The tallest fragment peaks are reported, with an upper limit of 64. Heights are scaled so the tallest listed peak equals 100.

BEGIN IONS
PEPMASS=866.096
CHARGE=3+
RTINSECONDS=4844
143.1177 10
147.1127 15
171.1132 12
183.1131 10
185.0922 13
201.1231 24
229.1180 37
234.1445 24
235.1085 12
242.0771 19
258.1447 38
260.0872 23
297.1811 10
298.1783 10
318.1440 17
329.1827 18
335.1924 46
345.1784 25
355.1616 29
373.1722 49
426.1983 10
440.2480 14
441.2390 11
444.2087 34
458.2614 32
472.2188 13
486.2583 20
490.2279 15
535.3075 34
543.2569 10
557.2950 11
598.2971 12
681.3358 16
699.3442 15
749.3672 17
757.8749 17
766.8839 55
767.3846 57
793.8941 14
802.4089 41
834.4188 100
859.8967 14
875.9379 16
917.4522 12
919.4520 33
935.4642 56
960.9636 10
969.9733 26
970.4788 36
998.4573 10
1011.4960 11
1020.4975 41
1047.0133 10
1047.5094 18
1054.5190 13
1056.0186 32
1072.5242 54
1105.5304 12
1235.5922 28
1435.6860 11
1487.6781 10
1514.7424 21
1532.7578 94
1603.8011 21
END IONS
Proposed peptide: LDSGLATTSFAPSLYHTPSDTVTSK 99%
Modifications: none
Formula: C114H178N28O41
Cleavages seen: 17 of 24
Neutral mass: 2595.266 Da
Annotation:
  834.4188 y8
  1532.7578 y14
  767.3846 y14²⁺ 13C
  935.4642 y9
  766.8839 y14²⁺
  1072.5242 y10
  373.1722 b4
  335.1924 y3
  1020.4975 y19²⁺
  802.4089 y15²⁺
  258.1447 internal SGL
  229.1180 b2
  970.4788 y18²⁺ 13C
  535.3075 y5
  919.4520 y17²⁺
  458.2614 a5
  1056.0186 y20²⁺
  355.1616 b4-H2O
  1235.5922 y11
  969.9733 y18²⁺
  345.1784 a4
  234.1445 y2
  201.1231 a2
  260.0872 internal DSG
  1603.8011 y15
  1514.7424 y14-H2O
  486.2583 b5
  242.0771 internal DSG-H2O
  329.1827 internal SGLA
  1047.5094 y20-NH3²⁺
  757.8749 y14-H2O²⁺
  875.9379 y16²⁺
  147.1127 y1
  699.3442 internal PSLYHT
  793.8941 y15-NH3²⁺
  185.0922 internal PS
  1054.5190 y10-H2O
  235.1085 internal SF
  917.4522 y9-H2O
  598.2971 internal PSLYH
  171.1132 internal GL
  557.2950 b6
  1011.4960 y19-H2O²⁺
  1047.0133 y20-H2O²⁺
  960.9636 y18-H2O²⁺
  298.1783 internal PSL
  143.1177 internal GL-CO

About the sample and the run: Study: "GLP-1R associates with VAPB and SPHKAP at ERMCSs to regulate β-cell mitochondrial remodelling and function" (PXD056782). Species: Rattus norvegicus. Conditions of this sample: material: beta cell line (insulinoma cells); extract: anti-FLAG co-immunoprecipitate, on-bead tryptic digest. Protease used: trypsin. Mass spectrometer: Q Exactive. Fragmentation method: HCD.